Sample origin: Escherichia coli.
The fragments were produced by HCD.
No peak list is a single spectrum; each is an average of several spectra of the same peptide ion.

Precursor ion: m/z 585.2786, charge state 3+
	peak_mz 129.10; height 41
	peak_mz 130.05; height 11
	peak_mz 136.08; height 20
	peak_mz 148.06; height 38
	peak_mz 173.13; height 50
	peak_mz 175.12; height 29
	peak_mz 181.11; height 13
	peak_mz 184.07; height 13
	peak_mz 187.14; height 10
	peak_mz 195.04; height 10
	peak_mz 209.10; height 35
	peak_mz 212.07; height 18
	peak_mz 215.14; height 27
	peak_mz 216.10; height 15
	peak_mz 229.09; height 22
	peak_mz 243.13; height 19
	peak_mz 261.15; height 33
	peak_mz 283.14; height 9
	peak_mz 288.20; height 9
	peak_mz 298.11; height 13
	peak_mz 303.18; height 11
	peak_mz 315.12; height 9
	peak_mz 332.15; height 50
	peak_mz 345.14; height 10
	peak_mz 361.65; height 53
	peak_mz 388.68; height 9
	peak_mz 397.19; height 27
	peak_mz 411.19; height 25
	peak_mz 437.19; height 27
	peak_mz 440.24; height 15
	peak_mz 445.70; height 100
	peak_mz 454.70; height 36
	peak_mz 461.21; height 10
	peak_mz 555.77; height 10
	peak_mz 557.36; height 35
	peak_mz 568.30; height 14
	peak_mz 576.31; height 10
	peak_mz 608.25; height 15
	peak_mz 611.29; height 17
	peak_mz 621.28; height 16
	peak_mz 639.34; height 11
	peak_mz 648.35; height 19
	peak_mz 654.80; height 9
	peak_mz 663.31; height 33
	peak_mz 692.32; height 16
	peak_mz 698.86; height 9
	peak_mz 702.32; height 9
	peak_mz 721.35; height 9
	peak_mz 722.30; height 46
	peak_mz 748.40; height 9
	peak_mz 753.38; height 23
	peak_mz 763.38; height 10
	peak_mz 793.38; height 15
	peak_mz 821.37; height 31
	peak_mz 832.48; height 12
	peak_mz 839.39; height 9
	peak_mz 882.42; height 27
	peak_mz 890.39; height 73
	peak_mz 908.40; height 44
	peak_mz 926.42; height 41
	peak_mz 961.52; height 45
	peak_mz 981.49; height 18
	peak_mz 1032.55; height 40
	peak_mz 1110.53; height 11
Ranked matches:
* NNSLSQEVQ(deam)NAQHQR, 0.98
Modifications: deamidation on Q9 | Monoisotopic mass: 1752.8139 Da | Protein: Cell division protein ZapB (zapB, P0AF36) | Protein positions: 36-50 | Residues whose order the peaks leave open: S3-L4, S5-Q6
Assignments: 175.12 -> y1 | 212.07 -> b2-17 | 229.09 -> b2 | 298.11 -> b3-18 | 303.18 -> y2 | 345.14 -> internal SQE | 440.24 -> y3 | 555.77 -> y9^2 | 568.30 -> y4 | 611.29 -> y10-17^2 | 639.34 -> y5 | 654.80 -> y11-17^2 | 663.31 -> y11^2 | 753.38 -> y6 | 763.38 -> y13^2 | 882.42 -> y7 | 981.49 -> y8 | 1110.53 -> y9